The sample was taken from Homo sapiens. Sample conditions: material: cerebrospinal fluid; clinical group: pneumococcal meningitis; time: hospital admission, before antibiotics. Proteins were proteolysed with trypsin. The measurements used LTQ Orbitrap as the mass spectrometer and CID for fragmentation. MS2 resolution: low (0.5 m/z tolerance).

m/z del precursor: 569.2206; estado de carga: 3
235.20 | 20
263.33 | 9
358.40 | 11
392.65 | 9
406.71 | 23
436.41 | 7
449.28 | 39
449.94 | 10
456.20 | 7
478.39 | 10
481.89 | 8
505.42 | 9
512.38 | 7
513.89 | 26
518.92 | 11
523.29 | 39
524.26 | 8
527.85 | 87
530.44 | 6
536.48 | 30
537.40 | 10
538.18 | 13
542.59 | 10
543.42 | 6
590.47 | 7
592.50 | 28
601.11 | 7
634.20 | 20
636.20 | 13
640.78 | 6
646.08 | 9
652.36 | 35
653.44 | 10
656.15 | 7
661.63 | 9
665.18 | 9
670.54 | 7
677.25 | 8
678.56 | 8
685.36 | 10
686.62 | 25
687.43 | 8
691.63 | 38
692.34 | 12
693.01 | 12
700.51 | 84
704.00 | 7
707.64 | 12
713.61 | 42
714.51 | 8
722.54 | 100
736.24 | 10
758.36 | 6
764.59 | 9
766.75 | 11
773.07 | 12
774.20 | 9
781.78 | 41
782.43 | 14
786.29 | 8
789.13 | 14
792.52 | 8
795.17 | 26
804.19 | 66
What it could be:
* VYAYYNLEESC[+57.0215]TR plus a calcium ion in place of two protons (+37.947 Da), site not determined | 90%
Species: Homo sapiens; Measured neutral mass: 1704.640 Da
Peak assignments: 235.20 (a2), 263.33 (b2), 523.29 (y4), 524.26 (y4 13C), 527.85 (b8^2), 592.50 (b9^2), 652.36 (y5), 653.44 (y5 13C), 686.62 (y10^2), 722.54 (y11^2), 804.19 (y12^2)